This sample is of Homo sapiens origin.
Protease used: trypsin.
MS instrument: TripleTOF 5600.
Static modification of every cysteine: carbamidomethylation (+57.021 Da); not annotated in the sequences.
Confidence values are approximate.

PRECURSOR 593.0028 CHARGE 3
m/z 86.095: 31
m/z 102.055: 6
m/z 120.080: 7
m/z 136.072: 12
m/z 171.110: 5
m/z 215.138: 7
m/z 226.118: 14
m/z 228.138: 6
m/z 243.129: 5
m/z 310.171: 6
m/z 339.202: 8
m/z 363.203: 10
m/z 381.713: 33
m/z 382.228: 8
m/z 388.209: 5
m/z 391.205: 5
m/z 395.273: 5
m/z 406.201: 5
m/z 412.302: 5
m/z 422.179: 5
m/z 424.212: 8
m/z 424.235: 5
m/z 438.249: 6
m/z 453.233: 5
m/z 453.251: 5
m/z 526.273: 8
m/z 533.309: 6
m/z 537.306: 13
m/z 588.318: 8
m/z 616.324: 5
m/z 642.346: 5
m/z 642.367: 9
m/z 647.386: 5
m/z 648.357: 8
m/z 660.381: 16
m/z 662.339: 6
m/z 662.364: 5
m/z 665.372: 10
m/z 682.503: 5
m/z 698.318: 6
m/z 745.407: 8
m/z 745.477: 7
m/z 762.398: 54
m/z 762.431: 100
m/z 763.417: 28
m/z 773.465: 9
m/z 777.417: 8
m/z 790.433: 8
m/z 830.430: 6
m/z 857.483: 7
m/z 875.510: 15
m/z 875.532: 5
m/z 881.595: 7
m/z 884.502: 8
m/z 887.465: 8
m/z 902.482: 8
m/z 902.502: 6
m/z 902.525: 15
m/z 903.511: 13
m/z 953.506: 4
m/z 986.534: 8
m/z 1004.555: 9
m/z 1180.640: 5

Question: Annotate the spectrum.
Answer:
* 310.171 = y2
* 424.212 = y3
* 537.306 = y4
* 665.372 = y5
* 762.431 = y6
* 381.713 = y6++
* 875.510 = y7
* 438.249 = y7++
* 1004.555 = y8
* 660.381 = b7
* 773.465 = b8
* 902.502 = b9
* 986.534 = y8-H2O
* 745.407 = y13-H2O++
* 642.367 = b7-H2O
* 884.502 = b9-H2O
* 228.138 = int GLG
* 339.202 = int LPQ
* 406.201 = int YLE
* 453.251 = int PQIN
* 86.095 = immonium L/I
* 102.055 = immonium E

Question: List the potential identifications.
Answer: VGLGLGYLELPQINYK [confident]